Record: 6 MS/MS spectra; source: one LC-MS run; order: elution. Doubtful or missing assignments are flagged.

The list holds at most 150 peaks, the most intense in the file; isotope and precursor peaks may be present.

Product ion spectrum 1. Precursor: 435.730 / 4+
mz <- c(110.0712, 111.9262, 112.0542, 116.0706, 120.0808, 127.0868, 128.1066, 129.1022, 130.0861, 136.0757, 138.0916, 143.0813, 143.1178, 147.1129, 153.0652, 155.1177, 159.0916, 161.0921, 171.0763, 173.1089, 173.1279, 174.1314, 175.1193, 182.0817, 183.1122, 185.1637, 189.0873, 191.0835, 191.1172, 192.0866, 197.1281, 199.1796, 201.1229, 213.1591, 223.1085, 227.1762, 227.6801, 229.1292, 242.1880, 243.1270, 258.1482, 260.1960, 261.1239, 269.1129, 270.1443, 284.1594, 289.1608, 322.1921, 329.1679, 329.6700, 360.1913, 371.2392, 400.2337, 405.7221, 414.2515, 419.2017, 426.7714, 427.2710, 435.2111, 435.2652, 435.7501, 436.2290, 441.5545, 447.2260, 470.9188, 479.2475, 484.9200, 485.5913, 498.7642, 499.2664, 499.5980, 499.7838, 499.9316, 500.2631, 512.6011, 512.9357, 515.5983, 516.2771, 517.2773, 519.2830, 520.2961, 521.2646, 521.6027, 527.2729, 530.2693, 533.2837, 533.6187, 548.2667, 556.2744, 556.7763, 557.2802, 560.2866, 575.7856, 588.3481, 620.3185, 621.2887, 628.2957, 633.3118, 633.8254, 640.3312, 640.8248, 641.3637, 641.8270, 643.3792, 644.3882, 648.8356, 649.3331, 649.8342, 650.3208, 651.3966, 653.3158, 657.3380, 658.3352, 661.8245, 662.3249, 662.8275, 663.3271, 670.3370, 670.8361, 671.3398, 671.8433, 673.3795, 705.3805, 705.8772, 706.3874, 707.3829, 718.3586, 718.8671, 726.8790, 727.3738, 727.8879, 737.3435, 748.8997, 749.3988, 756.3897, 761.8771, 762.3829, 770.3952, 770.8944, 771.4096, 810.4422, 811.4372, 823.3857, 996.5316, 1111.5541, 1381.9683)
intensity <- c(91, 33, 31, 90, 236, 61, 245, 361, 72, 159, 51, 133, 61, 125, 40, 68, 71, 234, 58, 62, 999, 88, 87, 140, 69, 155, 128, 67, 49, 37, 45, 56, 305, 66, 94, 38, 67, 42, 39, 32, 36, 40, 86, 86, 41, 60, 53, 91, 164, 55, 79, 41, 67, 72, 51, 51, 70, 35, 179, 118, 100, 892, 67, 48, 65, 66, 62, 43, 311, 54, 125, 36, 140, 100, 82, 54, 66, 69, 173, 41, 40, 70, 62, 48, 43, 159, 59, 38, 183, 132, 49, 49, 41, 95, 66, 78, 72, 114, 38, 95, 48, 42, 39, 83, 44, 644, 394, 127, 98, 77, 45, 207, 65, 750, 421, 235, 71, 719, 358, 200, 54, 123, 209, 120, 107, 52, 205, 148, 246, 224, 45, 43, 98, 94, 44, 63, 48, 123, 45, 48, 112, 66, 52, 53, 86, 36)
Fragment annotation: y1 +K = 147.1129 | y2 +L = 260.1960 | y4 +PC[Carbamidomethyl] = 517.2773 | y5 +R = 673.3795 | y6 +H = 810.4422 | y6^2+ = 405.7221 | y7 +W = 996.5316 | y7^2+ = 498.7642 | y8 +D = 1111.5541 | y8^2+ = 556.2744 | y10^2+ +GK[Carbamyl] = 670.3370 | y10^3+ = 447.2260 | y11^2+ +L = 726.8790 | y11^3+ = 484.9200 | y12^2+ +S = 770.3952 | b2 +VT = 201.1229 | y1-H2O = 129.1022 | y1-NH3 = 130.0861 | y2-H2O = 242.1880 | y4-H2O = 499.2664 | y9-NH3^2+ = 633.3118 | y10-NH3^2+ = 661.8245 | y11-NH3^2+ = 718.3586 | y12-NH3^2+ = 761.8771 | b2-H2O = 183.1122 | b3-H2O = 270.1443 | a2 = 173.1279 | internal TS-CO = 161.0921 | internal TS-H2O = 171.0763 | internal TS = 189.0873 | internal GK[Carbamyl] = 229.1292 | internal RPC[Carbamidomethyl]L = 527.2729 | imm H = 110.0712 | imm W = 159.0916 | a2 M+1 = 174.1314 | y8^2+ M+1 = 556.7763 | y8^2+ M+2 = 557.2802 | y10-NH3^2+ M+1 = 662.3249 | y10-NH3^2+ M+2 = 662.8275 | y10-NH3^2+ M+3 = 663.3271 | y10^2+ M+1 = 670.8361 | y10^2+ M+2 = 671.3398 | y10^2+ M+3 = 671.8433 | y11^2+ M+1 = 727.3738 | y12-NH3^2+ M+1 = 762.3829 | y12^2+ M+1 = 770.8944
Possible sequences:
1) VTSLGK[Carbamyl]DWHRPC[Carbamidomethyl]LK, probability 0.80

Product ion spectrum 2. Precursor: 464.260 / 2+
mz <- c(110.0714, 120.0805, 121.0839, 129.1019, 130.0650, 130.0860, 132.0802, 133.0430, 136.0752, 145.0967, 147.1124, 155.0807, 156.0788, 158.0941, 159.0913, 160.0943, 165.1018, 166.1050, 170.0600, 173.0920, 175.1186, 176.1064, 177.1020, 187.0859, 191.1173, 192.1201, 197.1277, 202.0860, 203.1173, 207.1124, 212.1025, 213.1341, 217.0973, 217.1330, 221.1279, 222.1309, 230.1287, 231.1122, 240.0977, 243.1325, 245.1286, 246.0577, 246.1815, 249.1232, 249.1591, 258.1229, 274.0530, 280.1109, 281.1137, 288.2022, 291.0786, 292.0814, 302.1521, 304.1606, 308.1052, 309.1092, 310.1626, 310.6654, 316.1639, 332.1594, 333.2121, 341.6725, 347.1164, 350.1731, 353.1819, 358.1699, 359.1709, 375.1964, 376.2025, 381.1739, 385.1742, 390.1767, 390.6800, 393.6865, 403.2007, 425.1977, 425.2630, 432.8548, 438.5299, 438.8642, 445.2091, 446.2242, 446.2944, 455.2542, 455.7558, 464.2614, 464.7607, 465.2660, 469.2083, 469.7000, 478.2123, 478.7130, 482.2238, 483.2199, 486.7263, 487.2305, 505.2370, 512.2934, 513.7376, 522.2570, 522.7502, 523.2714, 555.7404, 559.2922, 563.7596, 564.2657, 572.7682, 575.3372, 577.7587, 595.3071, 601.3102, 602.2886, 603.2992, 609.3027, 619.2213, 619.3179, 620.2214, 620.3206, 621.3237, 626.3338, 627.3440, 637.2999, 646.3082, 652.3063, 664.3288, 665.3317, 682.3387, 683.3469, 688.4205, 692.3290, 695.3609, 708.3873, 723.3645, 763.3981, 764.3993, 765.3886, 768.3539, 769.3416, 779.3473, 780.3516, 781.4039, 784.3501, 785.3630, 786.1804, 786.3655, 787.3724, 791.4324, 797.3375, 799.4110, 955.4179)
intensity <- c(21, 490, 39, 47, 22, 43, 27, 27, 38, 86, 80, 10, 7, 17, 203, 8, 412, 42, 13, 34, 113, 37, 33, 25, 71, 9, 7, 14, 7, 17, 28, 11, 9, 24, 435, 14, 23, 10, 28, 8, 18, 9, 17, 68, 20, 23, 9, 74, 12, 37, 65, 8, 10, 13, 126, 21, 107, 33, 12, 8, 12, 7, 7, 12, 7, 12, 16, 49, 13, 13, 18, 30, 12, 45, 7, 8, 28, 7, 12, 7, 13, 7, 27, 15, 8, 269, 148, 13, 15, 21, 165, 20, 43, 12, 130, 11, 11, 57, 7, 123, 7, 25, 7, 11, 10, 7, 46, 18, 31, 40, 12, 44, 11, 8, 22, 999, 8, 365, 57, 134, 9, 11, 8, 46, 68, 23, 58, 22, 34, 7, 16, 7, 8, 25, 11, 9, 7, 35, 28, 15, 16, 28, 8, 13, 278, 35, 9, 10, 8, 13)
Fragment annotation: y1 +K = 147.1124 | y2 +V = 246.1815 | y3 +S = 333.2121 | y4 +L = 446.2944 | y5 +E = 575.3372 | y6 +L = 688.4205 | b2 +QE[Dehydrated] = 240.0977 | b3 +L = 353.1819 | b4 +E = 482.2238 | b5 +L = 595.3071 | b6 +S = 682.3387 | b7 +V = 781.4039 | y1-H2O = 129.1019 | y1-NH3 = 130.0860 | b6-H2O = 664.3288 | b7-H2O = 763.3981 | a2 = 212.1025 | p-H2O^2+ = 455.2542 | p^2+ = 464.2614 | p-H2O^2+ M+1 = 455.7558 | p^2+ M+1 = 464.7607 | p^2+ M+2 = 465.2660 | b6-H2O M+1 = 665.3317 | b6 M+1 = 683.3469 | b7-H2O M+1 = 764.3993
Possible sequences:
1) QE[Dehydrated]LELSVK, probability 0.40

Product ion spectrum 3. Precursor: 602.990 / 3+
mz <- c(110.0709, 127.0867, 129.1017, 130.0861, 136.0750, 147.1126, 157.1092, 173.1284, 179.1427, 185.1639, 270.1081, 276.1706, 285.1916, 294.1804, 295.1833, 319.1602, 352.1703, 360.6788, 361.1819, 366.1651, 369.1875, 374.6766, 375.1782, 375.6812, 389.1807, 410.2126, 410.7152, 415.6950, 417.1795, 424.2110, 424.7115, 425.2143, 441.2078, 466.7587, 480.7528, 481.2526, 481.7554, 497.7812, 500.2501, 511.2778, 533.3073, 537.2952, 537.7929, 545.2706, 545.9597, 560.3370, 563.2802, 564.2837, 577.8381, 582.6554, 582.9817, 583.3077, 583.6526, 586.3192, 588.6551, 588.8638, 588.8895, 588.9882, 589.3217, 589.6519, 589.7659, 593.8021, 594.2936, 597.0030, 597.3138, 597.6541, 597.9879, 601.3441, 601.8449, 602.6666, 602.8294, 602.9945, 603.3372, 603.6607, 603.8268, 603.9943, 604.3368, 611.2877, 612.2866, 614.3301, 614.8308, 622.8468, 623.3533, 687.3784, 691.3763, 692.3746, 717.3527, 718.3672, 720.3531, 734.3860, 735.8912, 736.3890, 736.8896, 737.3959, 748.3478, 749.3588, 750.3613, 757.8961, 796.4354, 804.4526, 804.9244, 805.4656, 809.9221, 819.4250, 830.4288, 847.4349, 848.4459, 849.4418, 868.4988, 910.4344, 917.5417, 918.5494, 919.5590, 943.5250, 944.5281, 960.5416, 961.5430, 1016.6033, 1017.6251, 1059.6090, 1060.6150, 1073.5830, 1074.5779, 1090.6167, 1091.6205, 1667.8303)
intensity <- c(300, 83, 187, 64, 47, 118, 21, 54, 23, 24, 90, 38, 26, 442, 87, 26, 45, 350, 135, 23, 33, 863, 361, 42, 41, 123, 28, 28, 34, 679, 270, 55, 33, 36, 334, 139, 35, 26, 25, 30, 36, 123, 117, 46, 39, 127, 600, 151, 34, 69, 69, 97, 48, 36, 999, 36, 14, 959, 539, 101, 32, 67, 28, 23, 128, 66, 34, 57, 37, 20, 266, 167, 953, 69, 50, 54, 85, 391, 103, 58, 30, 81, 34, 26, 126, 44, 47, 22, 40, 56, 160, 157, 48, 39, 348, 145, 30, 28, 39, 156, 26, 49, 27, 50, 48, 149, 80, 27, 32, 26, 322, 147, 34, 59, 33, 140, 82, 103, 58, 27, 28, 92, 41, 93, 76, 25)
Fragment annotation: y1 +K = 147.1126 | y2 +F = 294.1804 | y5 +PGD = 563.2802 | y6 +K[Carbamyl] = 734.3860 | y8 +IL = 960.5416 | y9 +V = 1059.6090 | b3 +RPD = 369.1875 | b5 +NQ = 611.2877 | b6 +H = 748.3478 | b6^2+ = 374.6766 | b7^2+ +V = 424.2110 | b8^2+ +I = 480.7528 | b9 +L = 1073.5830 | b9^2+ = 537.2952 | b10^2+ +K[Carbamyl] = 622.8468 | y1-H2O = 129.1017 | y1-NH3 = 130.0861 | y2-H2O = 276.1706 | y5-H2O = 545.2706 | y6-NH3 = 717.3527 | y8-NH3 = 943.5250 | b6-NH3^2+ = 366.1651 | b7-NH3^2+ = 415.6950 | b10-NH3^2+ = 614.3301 | a6 = 720.3531 | p-NH3^3+ = 597.3138 | p^3+ = 602.9945 | internal PGD = 270.1081 | internal LK[Carbamyl] = 285.1916 | internal K[Carbamyl]PGD = 441.2078 | imm H = 110.0709 | y2 M+1 = 295.1833 | b6^2+ M+1 = 375.1782 | b6^2+ M+2 = 375.6812 | b7^2+ M+1 = 424.7115 | b7^2+ M+2 = 425.2143 | b8^2+ M+1 = 481.2526 | b8^2+ M+2 = 481.7554 | b9^2+ M+1 = 537.7929 | y5 M+1 = 564.2837 | b5 M+1 = 612.2866 | b10-NH3^2+ M+1 = 614.8308 | b10^2+ M+1 = 623.3533 | y8-NH3 M+1 = 944.5281 | y8 M+1 = 961.5430 | y9 M+1 = 1060.6150 | b9 M+1 = 1074.5779
Possible sequences:
1) RPDNQHVILK[Carbamyl]PGDFK, probability 0.90

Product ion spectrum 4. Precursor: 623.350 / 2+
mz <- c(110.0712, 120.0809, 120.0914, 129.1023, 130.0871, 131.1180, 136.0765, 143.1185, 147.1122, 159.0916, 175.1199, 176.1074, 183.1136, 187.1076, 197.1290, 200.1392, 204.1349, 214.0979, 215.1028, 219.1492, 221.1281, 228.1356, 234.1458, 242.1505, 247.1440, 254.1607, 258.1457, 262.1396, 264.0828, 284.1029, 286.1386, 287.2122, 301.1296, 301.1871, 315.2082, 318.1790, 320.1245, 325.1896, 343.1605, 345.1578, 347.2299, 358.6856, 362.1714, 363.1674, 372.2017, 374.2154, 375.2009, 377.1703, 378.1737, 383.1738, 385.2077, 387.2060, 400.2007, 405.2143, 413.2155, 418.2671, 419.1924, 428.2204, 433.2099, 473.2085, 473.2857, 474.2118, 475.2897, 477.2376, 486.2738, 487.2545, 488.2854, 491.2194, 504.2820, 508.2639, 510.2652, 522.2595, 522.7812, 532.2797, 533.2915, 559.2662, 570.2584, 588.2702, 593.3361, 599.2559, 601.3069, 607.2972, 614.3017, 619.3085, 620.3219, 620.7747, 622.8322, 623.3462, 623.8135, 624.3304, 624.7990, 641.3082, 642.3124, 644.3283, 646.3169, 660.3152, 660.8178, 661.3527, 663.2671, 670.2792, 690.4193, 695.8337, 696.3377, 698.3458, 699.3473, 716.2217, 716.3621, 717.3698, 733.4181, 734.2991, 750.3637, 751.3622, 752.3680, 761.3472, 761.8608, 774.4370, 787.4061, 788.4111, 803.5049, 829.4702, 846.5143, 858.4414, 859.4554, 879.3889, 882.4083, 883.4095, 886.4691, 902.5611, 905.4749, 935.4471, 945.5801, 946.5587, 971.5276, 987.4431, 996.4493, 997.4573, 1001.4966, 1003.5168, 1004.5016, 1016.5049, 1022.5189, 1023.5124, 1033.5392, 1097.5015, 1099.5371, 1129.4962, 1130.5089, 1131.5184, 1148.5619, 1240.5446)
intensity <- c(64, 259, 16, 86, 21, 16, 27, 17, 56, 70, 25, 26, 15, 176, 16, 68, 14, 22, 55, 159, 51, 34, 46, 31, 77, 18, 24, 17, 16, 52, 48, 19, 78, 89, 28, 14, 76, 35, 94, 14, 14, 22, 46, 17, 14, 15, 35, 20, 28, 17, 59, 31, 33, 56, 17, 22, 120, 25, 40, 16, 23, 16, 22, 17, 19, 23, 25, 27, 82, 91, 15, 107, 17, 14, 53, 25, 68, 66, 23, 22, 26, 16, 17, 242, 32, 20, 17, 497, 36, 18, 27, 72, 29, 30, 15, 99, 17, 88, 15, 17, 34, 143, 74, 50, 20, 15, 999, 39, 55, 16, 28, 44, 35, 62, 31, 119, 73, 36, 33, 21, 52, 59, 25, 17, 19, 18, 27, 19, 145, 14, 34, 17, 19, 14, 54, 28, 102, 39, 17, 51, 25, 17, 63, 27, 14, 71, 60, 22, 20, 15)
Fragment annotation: y1 +K = 147.1122 | y4 +SQL = 475.2897 | y6 +SK[Carbamyl] = 733.4181 | y7 +I = 846.5143 | y8 +V = 945.5801 | y8^2+ = 473.2857 | b2 +WN = 301.1296 | b3 +V = 400.2007 | b7 = 858.4414 | y1-H2O = 129.1023 | y1-NH3 = 130.0871 | y7-NH3 = 829.4702 | b2-NH3 = 284.1029 | b3-NH3 = 383.1738 | a3 = 372.2017 | imm W = 159.0916
Possible sequences:
1) WNVISK[Carbamyl]SQLK, probability 0.40

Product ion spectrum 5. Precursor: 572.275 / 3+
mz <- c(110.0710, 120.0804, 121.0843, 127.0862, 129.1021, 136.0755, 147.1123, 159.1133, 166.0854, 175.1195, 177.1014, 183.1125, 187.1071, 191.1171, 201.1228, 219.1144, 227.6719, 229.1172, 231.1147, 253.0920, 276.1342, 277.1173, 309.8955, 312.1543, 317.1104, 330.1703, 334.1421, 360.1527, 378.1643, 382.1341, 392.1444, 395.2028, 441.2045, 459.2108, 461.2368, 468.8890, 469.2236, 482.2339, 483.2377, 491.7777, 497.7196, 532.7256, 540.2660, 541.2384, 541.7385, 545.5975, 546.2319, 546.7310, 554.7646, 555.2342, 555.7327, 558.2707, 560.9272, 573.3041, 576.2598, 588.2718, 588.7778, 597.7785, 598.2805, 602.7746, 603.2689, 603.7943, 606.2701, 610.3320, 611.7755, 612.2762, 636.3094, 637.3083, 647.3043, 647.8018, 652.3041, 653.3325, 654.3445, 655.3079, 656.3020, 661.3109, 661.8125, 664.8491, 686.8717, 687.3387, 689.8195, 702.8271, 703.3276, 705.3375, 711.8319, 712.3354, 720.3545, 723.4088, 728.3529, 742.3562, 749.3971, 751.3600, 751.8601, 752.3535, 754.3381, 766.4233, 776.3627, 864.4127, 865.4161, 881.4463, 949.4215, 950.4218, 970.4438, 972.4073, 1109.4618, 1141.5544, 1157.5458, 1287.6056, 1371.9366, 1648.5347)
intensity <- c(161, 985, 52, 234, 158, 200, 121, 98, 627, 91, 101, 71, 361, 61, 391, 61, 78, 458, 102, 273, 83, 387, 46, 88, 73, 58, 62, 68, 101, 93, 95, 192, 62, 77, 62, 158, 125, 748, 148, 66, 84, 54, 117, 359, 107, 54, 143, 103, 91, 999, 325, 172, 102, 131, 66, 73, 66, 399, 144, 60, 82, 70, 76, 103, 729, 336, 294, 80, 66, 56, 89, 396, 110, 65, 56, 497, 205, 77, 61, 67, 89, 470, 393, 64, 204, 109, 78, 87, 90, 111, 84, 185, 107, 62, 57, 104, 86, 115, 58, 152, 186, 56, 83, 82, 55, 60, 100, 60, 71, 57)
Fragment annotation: y1 +R = 175.1195 | y3 +GY = 395.2028 | y4 +S = 482.2339 | y5 +K[Carbamyl] = 653.3325 | y6 +I = 766.4233 | y7 +D = 881.4463 | y9 +FE = 1157.5458 | b2 +VE = 229.1172 | b5 +VTE = 558.2707 | b6 +F = 705.3375 | b8 +ED = 949.4215 | y5-NH3 = 636.3094 | y6-NH3 = 749.3971 | y7-NH3 = 864.4127 | b5-H2O = 540.2660 | b6-H2O = 687.3387 | b11-NH3^2+ = 652.3041 | a2 = 201.1228 | internal TEF-H2O = 360.1527 | internal TEF = 378.1643 | internal FED = 392.1444 | imm F = 120.0804 | imm Y = 136.0755 | imm F M+1 = 121.0843 | y4 M+1 = 483.2377 | y5-NH3 M+1 = 637.3083 | y7-NH3 M+1 = 865.4161 | b8 M+1 = 950.4218
Possible sequences:
1) VEVTEFEDIK[Carbamyl]SGYR, probability 0.90

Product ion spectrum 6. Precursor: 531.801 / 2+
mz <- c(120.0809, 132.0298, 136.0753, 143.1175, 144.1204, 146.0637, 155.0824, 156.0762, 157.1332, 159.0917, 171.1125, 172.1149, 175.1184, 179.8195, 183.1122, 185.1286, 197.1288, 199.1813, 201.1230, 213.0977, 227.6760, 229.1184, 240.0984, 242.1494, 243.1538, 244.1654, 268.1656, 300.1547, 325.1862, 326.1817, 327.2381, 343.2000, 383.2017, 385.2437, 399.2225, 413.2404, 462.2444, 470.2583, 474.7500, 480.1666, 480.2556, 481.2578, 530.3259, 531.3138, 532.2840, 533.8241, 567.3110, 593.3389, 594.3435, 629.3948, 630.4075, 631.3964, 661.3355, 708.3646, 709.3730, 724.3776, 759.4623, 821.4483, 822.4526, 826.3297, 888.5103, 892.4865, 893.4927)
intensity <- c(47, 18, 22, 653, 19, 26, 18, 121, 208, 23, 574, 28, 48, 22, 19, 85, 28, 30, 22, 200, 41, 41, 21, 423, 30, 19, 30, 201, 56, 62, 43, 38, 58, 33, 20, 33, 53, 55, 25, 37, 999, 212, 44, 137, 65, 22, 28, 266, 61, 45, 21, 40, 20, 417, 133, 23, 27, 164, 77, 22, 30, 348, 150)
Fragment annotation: y1 +H = 156.0762 | y2 +G = 213.0977 | y3 +L = 326.1817 | y4 +G = 383.2017 | y5 +P = 480.2556 | y6 +L = 593.3389 | y7 +D = 708.3646 | y8 +I = 821.4483 | y9 +A = 892.4865 | b2 +AV = 171.1125 | b3 +A = 242.1494 | b5 +ID = 470.2583 | a2 = 143.1175 | internal PG = 155.0824 | internal AI-CO = 157.1332 | internal AI = 185.1286 | internal ID-CO = 201.1230 | internal ID = 229.1184 | internal LPG = 268.1656 | internal AID = 300.1547 | internal PGLG = 325.1862 | internal VAID = 399.2225 | internal AIDL = 413.2404 | a2 M+1 = 144.1204 | b2 M+1 = 172.1149 | b3 M+1 = 243.1538 | y5 M+1 = 481.2578 | y6 M+1 = 594.3435 | y7 M+1 = 709.3730 | y8 M+1 = 822.4526 | y9 M+1 = 893.4927
Possible sequences:
1) AVAIDLPGLGH, probability 0.99

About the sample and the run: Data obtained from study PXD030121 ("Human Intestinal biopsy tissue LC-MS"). Derived from Homo sapiens. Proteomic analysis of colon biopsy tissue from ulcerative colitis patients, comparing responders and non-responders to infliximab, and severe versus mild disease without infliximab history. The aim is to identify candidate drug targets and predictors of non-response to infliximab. Biopsy ground in liquid nitrogen, TCA/acetone precipitation, urea solubilisation, reduction/alkylation, trypsin digestion; EASY-nLC 1200 nanoflow LC, Orbitrap Exploris 480, label-free. Recorded for this sample: material: colon biopsy tissue; clinical group: severe ulcerative colitis; treatment: none (no infliximab history). Protein cleavage by trypsin. Acquired on Orbitrap Exploris 480 with HCD.